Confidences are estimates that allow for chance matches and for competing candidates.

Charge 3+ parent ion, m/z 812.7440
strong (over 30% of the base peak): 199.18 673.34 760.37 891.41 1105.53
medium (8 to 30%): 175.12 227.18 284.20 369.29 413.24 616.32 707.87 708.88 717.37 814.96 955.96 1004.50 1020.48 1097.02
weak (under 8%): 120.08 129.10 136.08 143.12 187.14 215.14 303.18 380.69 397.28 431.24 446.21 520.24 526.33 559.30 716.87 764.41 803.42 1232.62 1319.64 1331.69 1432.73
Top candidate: LIGLEGYENKDVTLMSGGQQQR
Estimated probability: 0.99
PTMs: none; Precursor error: -0.5 ppm; Intensity explained: 81%; Neutral mass: 2435.210 Da; Residues the ladder does not order: G6-K10
Assignments:
| m/z | ion |
|---|---|
| 136.08 | imm. Y |
| 175.12 | y1 |
| 187.14 | TL-CO internal |
| 199.18 | a2 |
| 215.14 | TL internal |
| 227.18 | b2 |
| 284.20 | b3 |
| 303.18 | y2 |
| 369.29 | a4 |
| 380.69 | y7^2 |
| 397.28 | b4 |
| 413.24 | IGLE internal |
| 431.24 | y3 |
| 446.21 | y8^2 |
| 526.33 | b5 |
| 559.30 | y4 |
| 616.32 | y5 |
| 673.34 | y6 |
| 707.87 | b13-H2O^2 |
| 716.87 | b13^2 |
| 717.37 | b13^2 isotope |
| 760.37 | y7 |
| 764.41 | b14-H2O^2 |
| 891.41 | y8 |
| 955.96 | y17^2 |
| 1004.50 | y9 |
| 1020.48 | y18^2 |
| 1097.02 | y20-NH3^2 |
| 1232.62 | b11 |
| 1319.64 | y12 |
| 1331.69 | b12 |
| 1432.73 | b13 |

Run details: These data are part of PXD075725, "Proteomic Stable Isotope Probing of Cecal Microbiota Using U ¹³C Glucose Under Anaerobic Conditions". Recorded for this sample: organism: mouse cecal microbiota; treatment: 100% U-13C glucose labelling; medium: deoxygenated M9 medium with 0.3 g/L sodium thioglycolate; setting: anaerobic incubation. Digestion protease: trypsin. Run on Orbitrap Fusion Lumos, fragmented with HCD.